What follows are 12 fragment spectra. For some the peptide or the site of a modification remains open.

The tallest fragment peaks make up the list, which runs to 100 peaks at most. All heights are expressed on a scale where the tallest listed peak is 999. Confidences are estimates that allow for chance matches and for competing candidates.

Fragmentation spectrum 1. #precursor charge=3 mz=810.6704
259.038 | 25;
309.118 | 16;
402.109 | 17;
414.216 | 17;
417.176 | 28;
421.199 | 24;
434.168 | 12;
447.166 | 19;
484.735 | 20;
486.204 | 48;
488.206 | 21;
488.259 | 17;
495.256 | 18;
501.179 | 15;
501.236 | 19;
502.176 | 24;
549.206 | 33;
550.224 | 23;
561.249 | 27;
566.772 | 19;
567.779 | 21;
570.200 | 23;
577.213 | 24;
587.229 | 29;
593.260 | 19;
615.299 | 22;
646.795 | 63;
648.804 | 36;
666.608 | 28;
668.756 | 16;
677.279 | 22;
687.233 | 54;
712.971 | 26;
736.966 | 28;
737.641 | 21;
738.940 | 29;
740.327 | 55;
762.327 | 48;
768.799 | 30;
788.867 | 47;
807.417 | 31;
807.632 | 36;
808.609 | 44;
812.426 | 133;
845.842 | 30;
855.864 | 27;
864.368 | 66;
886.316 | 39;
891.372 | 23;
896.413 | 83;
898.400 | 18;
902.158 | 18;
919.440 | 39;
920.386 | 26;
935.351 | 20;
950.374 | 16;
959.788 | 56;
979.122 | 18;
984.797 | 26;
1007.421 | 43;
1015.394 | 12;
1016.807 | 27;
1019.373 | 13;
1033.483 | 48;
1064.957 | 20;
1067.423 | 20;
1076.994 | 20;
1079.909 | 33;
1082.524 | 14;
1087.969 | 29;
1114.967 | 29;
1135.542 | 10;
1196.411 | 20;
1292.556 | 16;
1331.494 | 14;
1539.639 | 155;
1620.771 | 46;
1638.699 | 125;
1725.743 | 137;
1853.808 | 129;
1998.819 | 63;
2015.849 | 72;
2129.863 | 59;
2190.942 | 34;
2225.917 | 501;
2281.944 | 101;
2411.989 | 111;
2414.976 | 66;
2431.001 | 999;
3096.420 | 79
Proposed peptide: FGPDC[Carbamidomethyl]QSVC[Carbamidomethyl]SC[Carbamidomethyl]VHGVC[Carbamidomethyl]NHGPR
P(correct): 99%
Modifications: carbamidomethylation on C5, carbamidomethylation on C9, carbamidomethylation on C11 and carbamidomethylation on C16
Elemental formula: C97H148N34O32S4
Explained intensity: 32%
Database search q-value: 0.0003
Organism: Homo sapiens
Measured neutral mass: 2428.989 Da
Residues the ladder does not order: F1-G2, P3-D4, C9-S10, G14-V15, C16-G19, P20-R21
Assignments:
- 417.176: b4
- 434.168: internal SVC[Carbamidomethyl]S
- 501.179: internal PDC[Carbamidomethyl]Q
- 566.772: y10++
- 577.213: b5
- 646.795: y11++
- 740.327: y6
- 845.842: b15++
- 891.372: b8
- 896.413: y8
- 1007.421: y17++
- 1033.483: y9
- 1079.909: b19++
- 1292.556: y11
- 1539.639: y13
- 1638.699: y14
- 1725.743: y15
- 1853.808: y16
- 2225.917: y19

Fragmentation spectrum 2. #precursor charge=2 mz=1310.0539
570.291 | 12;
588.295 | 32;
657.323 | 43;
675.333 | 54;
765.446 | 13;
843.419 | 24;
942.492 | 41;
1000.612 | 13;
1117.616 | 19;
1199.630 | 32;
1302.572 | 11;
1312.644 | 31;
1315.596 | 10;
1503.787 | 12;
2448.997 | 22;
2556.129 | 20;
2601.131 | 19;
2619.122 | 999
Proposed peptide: GISTSAASPAVGTVGM[Oxidation]DMDEDDDFSK
P(correct): 30%
Also possible: GISTSAASPAVGTVGMDM[Oxidation]DEDDDFSK, 30%
Localization is not certain.
Measured neutral mass: 2618.093 Da
Assignments (first sequence):
- 570.291: b7-H2O
- 588.295: b7
- 657.323: b8-H2O
- 675.333: b8
- 843.419: b10
- 942.492: b11
- 1199.630: b14
- 2448.997: y24
- 2619.122: p

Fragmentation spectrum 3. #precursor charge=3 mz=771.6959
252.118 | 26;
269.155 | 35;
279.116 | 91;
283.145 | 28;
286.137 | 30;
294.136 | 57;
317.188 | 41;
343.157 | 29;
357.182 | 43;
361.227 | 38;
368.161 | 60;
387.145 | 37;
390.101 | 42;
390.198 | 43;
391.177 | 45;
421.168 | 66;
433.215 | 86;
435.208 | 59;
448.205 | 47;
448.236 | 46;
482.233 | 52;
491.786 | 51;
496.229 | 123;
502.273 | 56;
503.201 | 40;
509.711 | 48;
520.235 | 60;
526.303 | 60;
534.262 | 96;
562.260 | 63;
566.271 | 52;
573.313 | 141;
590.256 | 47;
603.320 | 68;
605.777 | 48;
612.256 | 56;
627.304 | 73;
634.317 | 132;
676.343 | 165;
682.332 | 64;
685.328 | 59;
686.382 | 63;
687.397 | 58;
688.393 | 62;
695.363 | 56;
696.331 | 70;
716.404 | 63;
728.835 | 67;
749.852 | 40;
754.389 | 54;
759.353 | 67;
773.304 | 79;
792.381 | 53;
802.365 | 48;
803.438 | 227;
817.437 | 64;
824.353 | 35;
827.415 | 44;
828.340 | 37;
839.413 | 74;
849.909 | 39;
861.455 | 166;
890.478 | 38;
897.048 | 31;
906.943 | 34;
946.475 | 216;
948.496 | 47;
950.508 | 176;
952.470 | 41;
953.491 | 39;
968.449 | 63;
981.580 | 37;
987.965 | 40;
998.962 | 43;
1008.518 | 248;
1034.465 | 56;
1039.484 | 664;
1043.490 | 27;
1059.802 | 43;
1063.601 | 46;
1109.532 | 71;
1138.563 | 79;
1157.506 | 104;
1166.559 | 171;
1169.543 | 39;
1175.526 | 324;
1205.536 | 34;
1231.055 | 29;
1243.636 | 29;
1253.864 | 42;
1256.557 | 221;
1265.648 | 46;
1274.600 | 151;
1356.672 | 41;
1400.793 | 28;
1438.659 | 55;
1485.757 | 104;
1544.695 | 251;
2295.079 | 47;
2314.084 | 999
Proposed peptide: LDNC[Carbamidomethyl]HSTPLHVAEYMLDAAR
P(correct): 99%
Modifications: carbamidomethylation on C4
Elemental formula: C98H153N29O32S2
Explained intensity: 23%
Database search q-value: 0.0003
Organism: Homo sapiens
Measured neutral mass: 2312.066 Da
Residues the ladder does not order: L1-N3, H5-T7, P8-H10, M15-D17, A19-R20
Assignments:
- 317.188: y3
- 343.157: b3
- 503.201: b4
- 676.343: y6
- 728.835: b13-H2O++
- 828.340: b7
- 839.413: y7
- 968.449: y8
- 998.962: b17++
- 1034.465: b18++
- 1039.484: y9
- 1138.563: y10
- 1157.506: b10-H2O
- 1175.526: b10
- 1274.600: b11
- 1485.757: y13

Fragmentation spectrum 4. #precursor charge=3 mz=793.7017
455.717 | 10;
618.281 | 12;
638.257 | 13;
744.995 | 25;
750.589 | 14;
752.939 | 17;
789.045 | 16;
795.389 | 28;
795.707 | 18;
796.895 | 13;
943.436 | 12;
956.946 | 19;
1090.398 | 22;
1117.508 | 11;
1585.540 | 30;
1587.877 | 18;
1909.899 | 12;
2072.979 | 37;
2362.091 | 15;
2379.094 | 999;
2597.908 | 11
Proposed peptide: RAPWC[Carbamidomethyl]HTTNSQVRWEYC[Carbamidomethyl]K
P(correct): 60%
Measured neutral mass: 2378.083 Da
Assignments:
- 1909.899: b15
- 2072.979: b16
- 2379.094: p

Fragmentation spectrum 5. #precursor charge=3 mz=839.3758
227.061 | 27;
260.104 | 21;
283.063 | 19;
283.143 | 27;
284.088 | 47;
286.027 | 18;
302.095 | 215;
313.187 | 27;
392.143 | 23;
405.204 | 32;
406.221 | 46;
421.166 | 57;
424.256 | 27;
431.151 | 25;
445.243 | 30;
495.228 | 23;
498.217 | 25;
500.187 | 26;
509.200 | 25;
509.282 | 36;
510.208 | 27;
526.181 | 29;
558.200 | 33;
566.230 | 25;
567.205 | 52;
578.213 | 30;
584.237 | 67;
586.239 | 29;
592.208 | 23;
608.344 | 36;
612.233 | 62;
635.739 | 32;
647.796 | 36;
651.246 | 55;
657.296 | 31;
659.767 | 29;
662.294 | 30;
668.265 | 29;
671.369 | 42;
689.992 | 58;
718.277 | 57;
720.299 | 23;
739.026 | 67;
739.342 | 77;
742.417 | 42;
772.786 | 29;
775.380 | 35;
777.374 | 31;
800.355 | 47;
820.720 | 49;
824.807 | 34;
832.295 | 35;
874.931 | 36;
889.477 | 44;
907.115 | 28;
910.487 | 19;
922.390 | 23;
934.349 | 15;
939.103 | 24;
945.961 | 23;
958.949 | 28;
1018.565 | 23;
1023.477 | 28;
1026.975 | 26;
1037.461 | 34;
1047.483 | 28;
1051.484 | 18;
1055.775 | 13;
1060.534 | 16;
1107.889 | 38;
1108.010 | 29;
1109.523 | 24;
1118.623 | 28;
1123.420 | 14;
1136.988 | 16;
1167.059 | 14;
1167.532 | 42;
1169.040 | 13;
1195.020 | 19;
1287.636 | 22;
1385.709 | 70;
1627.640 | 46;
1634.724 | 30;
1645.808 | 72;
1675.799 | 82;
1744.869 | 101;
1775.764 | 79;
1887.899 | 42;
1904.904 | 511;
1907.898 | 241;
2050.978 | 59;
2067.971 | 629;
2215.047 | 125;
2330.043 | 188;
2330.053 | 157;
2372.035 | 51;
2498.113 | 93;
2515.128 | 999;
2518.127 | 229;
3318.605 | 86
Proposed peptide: GEDFYC[Carbamidomethyl]VTC[Carbamidomethyl]HETKFAKHC[Carbamidomethyl]VK
P(correct): 99%
Modifications: carbamidomethylation on C6, carbamidomethylation on C9 and carbamidomethylation on C18
Elemental formula: C109H162N30O33S3
Explained intensity: 37%
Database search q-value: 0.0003
Organism: Homo sapiens
Measured neutral mass: 2515.106 Da
Residues the ladder does not order: G1-E2, T8-E11, K16-H17, C18-K20
Assignments:
- 284.088: b3-H2O
- 302.095: b3
- 406.221: y3
- 431.151: b4-H2O
- 445.243: y7++
- 498.217: internal VTC[Carbamidomethyl]H
- 509.282: y8++
- 584.237: a5
- 612.233: b5
- 671.369: y5
- 742.417: y6
- 889.477: y7
- 1108.010: y17++
- 1118.623: y9
- 1627.640: b13
- 1645.808: y13
- 1744.869: y14
- 1887.899: y15-NH3
- 1904.904: y15
- 2050.978: y16-NH3
- 2067.971: y16
- 2215.047: y17
- 2330.053: y18

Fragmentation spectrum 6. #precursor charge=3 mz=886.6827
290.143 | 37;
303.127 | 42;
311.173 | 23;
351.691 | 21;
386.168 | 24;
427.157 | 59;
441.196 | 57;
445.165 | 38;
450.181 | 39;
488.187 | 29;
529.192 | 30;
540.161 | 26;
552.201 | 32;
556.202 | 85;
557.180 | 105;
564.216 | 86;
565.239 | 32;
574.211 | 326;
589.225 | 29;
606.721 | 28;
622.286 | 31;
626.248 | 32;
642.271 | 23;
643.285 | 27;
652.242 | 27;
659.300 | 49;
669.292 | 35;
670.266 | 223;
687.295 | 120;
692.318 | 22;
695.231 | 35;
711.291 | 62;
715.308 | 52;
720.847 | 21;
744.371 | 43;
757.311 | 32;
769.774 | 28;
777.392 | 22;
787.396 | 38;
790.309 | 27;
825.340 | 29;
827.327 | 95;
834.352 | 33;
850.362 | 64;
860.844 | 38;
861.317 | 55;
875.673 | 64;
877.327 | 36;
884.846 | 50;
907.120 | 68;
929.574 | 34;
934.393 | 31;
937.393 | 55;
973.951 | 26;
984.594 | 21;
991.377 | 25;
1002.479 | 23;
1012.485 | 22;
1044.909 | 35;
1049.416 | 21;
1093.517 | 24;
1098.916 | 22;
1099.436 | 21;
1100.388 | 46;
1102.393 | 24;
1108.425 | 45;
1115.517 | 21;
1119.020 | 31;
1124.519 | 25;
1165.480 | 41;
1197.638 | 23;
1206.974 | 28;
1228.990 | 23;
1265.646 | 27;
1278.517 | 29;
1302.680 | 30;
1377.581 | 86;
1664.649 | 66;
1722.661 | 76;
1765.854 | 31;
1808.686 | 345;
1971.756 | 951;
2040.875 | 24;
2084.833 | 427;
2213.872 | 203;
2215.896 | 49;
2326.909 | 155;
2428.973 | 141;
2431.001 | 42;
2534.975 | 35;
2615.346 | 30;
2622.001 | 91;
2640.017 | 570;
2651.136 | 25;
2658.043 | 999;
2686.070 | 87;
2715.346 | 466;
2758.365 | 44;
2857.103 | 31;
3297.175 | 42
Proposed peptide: DNTNEIYSGKFC[Carbamidomethyl]EC[Carbamidomethyl]DNFNC[Carbamidomethyl]DR
P(correct): 99%
Modifications: carbamidomethylation on C12, carbamidomethylation on C14 and carbamidomethylation on C19
Elemental formula: C107H156N32O42S3
Explained intensity: 57%
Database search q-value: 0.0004
Organism: Homo sapiens
Measured neutral mass: 2657.026 Da
Residues the ladder does not order: D1-N2, T3-N4, K10-F11, C14-D15, D20-R21
Assignments:
- 290.143: y2
- 303.127: a3
- 427.157: b4-H2O
- 445.165: b4
- 450.181: y3
- 556.202: b5-H2O
- 557.180: b5-NH3
- 564.216: y4
- 574.211: b5
- 659.300: a6
- 669.292: b6-H2O
- 670.266: b6-NH3
- 687.295: b6
- 695.231: y10++
- 711.291: y5
- 715.308: b12++
- 825.340: y6
- 850.362: b7
- 861.317: y13++
- 937.393: b8
- 1098.916: y17-NH3++
- 1100.388: y8
- 1664.649: y12
- 1808.686: y14
- 1971.756: y15
- 2084.833: y16
- 2213.872: y17
- 2428.973: y19
- 2658.043: p

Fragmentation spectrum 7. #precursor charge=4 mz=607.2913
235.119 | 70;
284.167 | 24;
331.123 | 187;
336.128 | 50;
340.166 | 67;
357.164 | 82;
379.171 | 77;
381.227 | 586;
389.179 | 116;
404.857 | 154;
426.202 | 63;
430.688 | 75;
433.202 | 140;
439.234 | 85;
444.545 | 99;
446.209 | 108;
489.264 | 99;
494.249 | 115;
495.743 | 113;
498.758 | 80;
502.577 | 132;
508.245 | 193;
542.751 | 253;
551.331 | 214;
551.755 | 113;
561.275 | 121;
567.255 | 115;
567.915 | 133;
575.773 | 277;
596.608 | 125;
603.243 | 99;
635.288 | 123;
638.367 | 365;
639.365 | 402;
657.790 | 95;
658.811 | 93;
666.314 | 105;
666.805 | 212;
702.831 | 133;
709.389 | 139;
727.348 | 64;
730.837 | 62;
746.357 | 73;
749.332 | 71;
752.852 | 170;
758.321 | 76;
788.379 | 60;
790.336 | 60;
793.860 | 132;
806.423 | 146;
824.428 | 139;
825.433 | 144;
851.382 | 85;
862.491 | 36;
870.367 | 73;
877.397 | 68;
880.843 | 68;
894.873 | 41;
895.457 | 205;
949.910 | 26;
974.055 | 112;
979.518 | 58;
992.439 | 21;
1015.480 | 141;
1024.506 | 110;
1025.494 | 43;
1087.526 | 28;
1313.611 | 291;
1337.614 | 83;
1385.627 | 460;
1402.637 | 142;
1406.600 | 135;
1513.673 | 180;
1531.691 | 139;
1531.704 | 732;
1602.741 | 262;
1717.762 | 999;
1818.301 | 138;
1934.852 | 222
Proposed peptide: KGGAGHTDGPHSQTAEADASGLPHK
P(correct): 90%
Modifications: none
Elemental formula: C100H156N34O37
Explained intensity: 56%
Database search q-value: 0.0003
Organism: Homo sapiens
Measured neutral mass: 2425.136 Da
Residues the ladder does not order: K1-H11, Q13-T14, G21-L22, H24-K25
Assignments:
- 235.119: internal PH
- 284.167: y2
- 331.123: internal DASG
- 379.171: internal GPHS
- 381.227: y3
- 439.234: y9-H2O++
- 444.545: b14+++
- 508.245: b11++
- 542.751: b12-H2O++
- 551.331: y5
- 551.755: b12++
- 638.367: y6
- 657.790: b14-NH3++
- 666.314: b14++
- 709.389: y7
- 806.423: y8-H2O
- 824.428: y8
- 825.433: y8 isotope
- 895.457: y9
- 1015.480: b11
- 1024.506: y10
- 1313.611: b14-H2O
- 1385.627: b15-NH3
- 1402.637: b15
- 1513.673: b16-H2O
- 1531.691: b16
- 1531.704: y15-NH3
- 1602.741: b17
- 1717.762: b18

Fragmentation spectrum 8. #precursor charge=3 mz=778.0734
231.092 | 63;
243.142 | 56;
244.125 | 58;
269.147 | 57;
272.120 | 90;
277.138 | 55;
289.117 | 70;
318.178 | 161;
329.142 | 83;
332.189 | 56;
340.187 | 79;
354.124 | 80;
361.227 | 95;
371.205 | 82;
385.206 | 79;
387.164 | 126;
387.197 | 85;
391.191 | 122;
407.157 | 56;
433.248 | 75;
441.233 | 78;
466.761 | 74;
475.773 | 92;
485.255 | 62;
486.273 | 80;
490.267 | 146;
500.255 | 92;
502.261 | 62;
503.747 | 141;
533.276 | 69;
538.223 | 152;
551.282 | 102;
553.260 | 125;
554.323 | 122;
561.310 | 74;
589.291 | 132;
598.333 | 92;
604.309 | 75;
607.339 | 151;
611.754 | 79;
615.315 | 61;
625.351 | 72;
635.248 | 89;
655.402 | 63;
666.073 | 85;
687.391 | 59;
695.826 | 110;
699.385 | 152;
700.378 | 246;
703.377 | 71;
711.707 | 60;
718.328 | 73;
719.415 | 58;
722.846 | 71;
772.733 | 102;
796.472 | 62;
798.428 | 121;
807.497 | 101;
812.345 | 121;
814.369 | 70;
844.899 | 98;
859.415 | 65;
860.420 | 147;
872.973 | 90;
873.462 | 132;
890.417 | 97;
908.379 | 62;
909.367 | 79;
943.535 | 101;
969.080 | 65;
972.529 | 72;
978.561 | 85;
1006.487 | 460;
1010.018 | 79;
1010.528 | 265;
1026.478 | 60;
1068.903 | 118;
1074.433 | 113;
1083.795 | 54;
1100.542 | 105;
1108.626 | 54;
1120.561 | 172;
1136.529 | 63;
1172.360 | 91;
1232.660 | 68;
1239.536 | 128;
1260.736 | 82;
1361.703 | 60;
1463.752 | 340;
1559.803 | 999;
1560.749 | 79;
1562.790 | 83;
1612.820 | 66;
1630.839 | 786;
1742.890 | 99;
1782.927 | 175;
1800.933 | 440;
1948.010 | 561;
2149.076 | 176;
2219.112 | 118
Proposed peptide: IAEAFGIAPTEILFC[Carbamidomethyl]TLNSHK
P(correct): 99%
Modifications: carbamidomethylation on C15
Elemental formula: C106H166N26O31S
Explained intensity: 40%
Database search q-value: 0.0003
Organism: Homo sapiens
Measured neutral mass: 2331.198 Da
Residues the ladder does not order: A2-E3, P9-T10, S19-K21
Assignments:
- 371.205: y3
- 385.206: b4
- 485.255: y4
- 503.747: y8++
- 551.282: y9-H2O++
- 554.323: internal PTEIL
- 561.310: a6
- 589.291: b6
- 598.333: y5
- 699.385: y6
- 859.415: y7
- 1006.487: y8
- 1010.018: y18++
- 1100.542: b11
- 1232.660: y10
- 1361.703: y11
- 1559.803: y13
- 1612.820: y14-H2O
- 1630.839: y14
- 1782.927: y16-H2O
- 1800.933: y16
- 1948.010: y17
- 2219.112: y20

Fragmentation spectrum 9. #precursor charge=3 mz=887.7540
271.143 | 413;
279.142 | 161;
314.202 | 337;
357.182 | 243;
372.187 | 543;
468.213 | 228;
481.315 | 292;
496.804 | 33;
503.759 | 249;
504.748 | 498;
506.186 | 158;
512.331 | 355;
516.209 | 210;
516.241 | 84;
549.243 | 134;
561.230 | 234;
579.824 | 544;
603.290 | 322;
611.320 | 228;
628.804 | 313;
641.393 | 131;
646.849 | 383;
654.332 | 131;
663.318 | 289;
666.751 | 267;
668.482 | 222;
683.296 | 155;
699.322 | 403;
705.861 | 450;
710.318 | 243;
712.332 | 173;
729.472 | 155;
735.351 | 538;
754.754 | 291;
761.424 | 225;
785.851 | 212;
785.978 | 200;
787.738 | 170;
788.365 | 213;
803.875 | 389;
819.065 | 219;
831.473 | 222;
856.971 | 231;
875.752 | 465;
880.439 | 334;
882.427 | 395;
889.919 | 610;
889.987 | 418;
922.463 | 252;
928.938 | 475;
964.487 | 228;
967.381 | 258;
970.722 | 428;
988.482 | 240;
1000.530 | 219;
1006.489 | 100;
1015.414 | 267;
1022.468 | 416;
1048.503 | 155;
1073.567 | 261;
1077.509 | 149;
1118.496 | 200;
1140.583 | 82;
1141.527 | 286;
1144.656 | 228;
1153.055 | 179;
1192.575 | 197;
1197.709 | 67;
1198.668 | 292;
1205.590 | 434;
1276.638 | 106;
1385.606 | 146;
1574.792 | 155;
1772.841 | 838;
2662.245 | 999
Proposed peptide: DQLEAHIQAAQAM[Oxidation]LAMDTDETSKK
P(correct): 40%
Also possible: DQLEAHIQAAQAMLAM[Oxidation]DTDETSKK, 15%
Localization is not certain.
Measured neutral mass: 2660.240 Da
Assignments (first sequence):
- 357.182: b3
- 468.213: b4-H2O
- 503.759: b9++
- 603.290: b11++
- 712.332: b13++
- 988.482: b9-H2O
- 1006.489: b9
- 1141.527: b21-H2O++
- 1153.055: y21++
- 1205.590: b11
- 1276.638: b12
- 1385.606: y12

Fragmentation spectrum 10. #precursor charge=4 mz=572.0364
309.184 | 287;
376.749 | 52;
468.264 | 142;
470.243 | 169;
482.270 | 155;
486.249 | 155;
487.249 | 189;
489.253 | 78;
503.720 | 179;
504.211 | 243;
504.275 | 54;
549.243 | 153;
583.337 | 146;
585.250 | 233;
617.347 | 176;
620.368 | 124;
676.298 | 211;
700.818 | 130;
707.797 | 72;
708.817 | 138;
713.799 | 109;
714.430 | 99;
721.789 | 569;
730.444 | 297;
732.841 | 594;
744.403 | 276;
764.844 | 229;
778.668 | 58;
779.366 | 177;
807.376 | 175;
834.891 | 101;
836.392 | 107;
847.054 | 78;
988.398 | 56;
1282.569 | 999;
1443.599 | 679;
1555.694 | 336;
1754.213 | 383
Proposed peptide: VSMHQDNHGYIC[Carbamidomethyl]LLIQGATK
P(correct): 90%
Modifications: carbamidomethylation on C12
Elemental formula: C98H157N29O30S2
Explained intensity: 39%
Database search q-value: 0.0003
Organism: Homo sapiens
Measured neutral mass: 2284.116 Da
Residues the ladder does not order: V1-G9, Q16-K20
Assignments:
- 309.184: y6++
- 487.249: y5-NH3
- 503.720: b9++
- 504.275: y5
- 585.250: b10++
- 721.789: b12++
- 730.444: y7
- 834.891: b14++
- 988.398: b9-H2O
- 1282.569: b11
- 1555.694: b13

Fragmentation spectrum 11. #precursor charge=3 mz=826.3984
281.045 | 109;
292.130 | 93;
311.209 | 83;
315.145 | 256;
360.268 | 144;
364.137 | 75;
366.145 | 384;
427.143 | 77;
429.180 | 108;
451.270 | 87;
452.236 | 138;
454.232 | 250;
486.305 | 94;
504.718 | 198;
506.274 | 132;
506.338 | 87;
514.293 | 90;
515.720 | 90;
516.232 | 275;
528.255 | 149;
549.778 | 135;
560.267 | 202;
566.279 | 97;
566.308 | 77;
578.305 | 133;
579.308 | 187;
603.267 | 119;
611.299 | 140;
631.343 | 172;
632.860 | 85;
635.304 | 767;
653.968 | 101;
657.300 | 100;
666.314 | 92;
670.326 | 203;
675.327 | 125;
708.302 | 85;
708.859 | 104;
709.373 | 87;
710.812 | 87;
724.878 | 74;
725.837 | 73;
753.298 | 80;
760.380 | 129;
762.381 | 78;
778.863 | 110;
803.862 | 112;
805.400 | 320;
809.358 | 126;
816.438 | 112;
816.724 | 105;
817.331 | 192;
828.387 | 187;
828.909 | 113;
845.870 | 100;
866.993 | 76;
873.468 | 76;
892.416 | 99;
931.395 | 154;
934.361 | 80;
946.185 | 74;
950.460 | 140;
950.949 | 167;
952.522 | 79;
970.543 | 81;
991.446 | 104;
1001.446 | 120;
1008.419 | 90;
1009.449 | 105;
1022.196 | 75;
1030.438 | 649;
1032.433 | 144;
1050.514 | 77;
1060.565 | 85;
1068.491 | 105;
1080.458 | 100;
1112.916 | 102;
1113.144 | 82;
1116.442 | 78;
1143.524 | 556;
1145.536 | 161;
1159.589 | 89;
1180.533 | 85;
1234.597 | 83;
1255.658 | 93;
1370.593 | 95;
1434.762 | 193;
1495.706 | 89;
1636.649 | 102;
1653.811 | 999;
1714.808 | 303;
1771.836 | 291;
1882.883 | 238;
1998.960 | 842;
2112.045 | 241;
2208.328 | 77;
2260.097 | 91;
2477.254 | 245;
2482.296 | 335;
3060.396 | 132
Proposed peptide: FAM[Oxidation]IVQGEEVTLLVNC[Carbamidomethyl]EEHSR
P(correct): 99%
Modifications: oxidation on M3 and carbamidomethylation on C16
Elemental formula: C105H169N29O36S2
Explained intensity: 28%
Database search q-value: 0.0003
Organism: Homo sapiens
Measured neutral mass: 2476.173 Da
Residues the ladder does not order: F1-M3, E9-L12, V14-N15, E18-R21
Assignments:
- 366.145: b3
- 515.720: y8++
- 528.255: y4
- 578.305: b5
- 657.300: y5
- 670.326: y11-H2O++
- 817.331: y6
- 892.416: b8
- 950.460: y16++
- 1030.438: y8
- 1143.524: y9
- 1714.808: y14
- 1771.836: y15
- 1882.883: y16-NH3
- 1998.960: y17
- 2112.045: y18

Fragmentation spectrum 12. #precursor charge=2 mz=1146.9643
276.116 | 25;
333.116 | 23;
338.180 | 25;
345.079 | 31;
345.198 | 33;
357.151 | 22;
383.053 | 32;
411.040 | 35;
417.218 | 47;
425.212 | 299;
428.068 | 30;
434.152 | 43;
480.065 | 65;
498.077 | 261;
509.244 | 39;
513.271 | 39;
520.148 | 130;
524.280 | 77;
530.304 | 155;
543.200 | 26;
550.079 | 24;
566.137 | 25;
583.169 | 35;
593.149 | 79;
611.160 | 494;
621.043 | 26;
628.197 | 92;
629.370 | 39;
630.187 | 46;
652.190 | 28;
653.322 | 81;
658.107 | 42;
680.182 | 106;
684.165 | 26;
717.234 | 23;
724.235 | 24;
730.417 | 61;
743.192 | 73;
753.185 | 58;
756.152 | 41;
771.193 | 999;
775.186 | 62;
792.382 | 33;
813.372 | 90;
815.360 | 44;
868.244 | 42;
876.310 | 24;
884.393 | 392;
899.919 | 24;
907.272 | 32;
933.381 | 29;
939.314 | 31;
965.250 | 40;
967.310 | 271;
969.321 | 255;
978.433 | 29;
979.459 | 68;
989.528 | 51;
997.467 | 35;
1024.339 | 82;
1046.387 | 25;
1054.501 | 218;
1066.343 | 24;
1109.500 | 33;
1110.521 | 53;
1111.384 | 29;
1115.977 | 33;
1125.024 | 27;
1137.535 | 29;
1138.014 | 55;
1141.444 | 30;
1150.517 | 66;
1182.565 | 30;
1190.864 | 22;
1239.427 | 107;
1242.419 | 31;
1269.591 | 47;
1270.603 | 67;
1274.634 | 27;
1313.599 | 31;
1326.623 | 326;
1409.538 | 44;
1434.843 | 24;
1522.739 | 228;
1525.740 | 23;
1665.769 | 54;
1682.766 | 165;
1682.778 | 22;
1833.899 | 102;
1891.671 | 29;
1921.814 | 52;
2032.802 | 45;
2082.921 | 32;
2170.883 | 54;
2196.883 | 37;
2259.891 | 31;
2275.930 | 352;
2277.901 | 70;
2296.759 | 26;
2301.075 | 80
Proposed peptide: EQC[Carbamidomethyl]PYTSEDEC[Carbamidomethyl]IKDFDEK
P(correct): 60%
Measured neutral mass: 2291.914 Da
Assignments:
- 1054.501: y8
- 1239.427: b10

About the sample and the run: Taxon: Homo sapiens. Protein cleavage by trypsin. Instrument for these spectra: timsTOF Pro. Charge deconvolution was applied to those fragments whose charge was readable.